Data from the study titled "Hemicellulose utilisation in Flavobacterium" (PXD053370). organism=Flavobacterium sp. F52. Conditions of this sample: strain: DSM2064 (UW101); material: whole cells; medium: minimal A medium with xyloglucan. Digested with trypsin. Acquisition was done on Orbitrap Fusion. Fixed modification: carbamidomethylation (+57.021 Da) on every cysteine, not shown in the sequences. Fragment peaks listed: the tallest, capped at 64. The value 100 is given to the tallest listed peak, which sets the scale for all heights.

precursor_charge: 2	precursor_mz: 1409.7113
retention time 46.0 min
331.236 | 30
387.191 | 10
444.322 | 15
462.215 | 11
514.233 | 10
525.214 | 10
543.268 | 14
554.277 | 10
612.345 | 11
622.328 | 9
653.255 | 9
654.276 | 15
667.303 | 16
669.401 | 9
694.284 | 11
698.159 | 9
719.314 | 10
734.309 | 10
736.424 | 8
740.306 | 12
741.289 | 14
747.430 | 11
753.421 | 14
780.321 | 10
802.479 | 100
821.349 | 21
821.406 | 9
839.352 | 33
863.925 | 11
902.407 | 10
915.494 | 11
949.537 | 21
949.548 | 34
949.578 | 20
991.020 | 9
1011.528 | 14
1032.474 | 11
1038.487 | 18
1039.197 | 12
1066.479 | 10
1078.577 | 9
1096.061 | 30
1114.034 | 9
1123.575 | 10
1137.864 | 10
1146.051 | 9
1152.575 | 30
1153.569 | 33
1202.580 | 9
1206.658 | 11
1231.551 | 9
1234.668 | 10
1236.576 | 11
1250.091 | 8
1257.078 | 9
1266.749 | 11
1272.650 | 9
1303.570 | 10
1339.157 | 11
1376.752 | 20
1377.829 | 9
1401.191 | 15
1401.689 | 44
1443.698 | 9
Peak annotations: 331.24 y3 | 444.32 y4 | 802.48 y7 | 949.55 y8 | 1078.58 y9 | 1206.66 y10 | 1376.75 y12 | 653.26 b5 | 839.35 b7 | 1066.48 b9 | 821.35 b7-H2O | 1038.49 a9 | 1401.19 prec-NH3++ | 1401.69 prec-NH3++ isotope
Interpretation: EFFNDSVNLYNVGIQEFPNFILAK (probable, 90%)
Elemental formula: C133H192N30O38
Theoretical neutral mass: 2817.4014 Da
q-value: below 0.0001
Order not fixed by the main ion series: E1-D5, S6-V7, N8-L9, Y10-V12, G13-I14, P18-F20, L22-K24